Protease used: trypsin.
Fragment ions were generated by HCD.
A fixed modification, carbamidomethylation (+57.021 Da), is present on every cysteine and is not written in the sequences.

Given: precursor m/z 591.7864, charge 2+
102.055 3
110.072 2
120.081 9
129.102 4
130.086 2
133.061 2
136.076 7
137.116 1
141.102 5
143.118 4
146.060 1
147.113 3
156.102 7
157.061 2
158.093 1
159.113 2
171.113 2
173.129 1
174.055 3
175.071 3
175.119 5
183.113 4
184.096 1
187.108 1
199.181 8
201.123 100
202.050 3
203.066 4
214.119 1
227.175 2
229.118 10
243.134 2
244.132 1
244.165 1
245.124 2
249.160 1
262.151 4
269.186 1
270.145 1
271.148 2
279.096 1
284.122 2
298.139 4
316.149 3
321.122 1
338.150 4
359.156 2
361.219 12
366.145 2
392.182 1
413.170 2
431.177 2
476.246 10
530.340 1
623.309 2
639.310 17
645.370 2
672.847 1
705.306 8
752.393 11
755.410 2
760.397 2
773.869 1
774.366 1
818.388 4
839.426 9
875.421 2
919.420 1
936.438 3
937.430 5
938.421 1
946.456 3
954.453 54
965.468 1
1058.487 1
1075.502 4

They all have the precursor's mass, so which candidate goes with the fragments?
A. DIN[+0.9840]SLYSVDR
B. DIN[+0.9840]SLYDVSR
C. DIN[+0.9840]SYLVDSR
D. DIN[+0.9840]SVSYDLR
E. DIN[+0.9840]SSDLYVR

It's B: DIN[+0.9840]SLYDVSR.

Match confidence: 99%
Fragment ions:
  201.12 a2
  954.45 y8
  639.31 y5
  361.22 y3
  752.39 y6
  229.12 b2
  476.25 y4
  839.43 y7
  136.08 imm Y
  175.12 y1
  937.43 y8-NH3
  203.07 N[+0.9840]S internal
  262.15 y2
  936.44 y8-H2O
  175.07 N[+0.9840]S-CO internal
  316.15 a3
  245.12 y2-NH3
  413.17 b4-H2O
  431.18 b4
  159.11 VS-CO internal
  279.10 YD internal
  392.18 LYD internal
  187.11 VS internal
  158.09 y1-NH3